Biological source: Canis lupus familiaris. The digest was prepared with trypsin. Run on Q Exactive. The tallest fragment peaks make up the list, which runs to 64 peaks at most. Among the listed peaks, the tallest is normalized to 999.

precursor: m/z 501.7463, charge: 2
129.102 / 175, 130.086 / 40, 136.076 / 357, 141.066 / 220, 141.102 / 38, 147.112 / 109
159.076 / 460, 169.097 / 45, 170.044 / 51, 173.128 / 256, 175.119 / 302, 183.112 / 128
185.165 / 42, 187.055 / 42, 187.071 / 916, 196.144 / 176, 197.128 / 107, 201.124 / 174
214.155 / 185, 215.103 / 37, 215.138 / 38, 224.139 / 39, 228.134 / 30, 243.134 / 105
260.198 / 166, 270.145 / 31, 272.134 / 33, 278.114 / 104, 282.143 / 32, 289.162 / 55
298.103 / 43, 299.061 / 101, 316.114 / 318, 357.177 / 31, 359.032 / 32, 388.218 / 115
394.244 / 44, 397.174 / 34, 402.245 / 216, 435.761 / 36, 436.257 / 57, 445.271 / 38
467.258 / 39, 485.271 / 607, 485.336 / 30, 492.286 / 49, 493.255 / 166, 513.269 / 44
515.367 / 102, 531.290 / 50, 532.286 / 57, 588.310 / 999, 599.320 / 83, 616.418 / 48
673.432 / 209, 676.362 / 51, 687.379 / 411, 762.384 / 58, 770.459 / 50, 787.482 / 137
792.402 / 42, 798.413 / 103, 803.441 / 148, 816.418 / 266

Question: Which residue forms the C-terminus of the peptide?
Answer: R (arginine).

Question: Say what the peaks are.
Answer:
175.119 y1 +R
289.162 y2 +N
402.245 y3 +L
531.290 y4 +E
588.310 y5 +G
687.379 y6 +V
816.418 y7 +E
187.071 b2 +GE
316.114 b3 +E
272.134 y2-NH3
798.413 y7-H2O
298.103 b3-H2O
397.174 b4-H2O
159.076 a2
215.138 internal-EL-CO
228.134 internal-LN
243.134 internal-EL
357.177 internal-ELN

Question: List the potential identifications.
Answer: {"GEEVGELNR": "high, 99%"}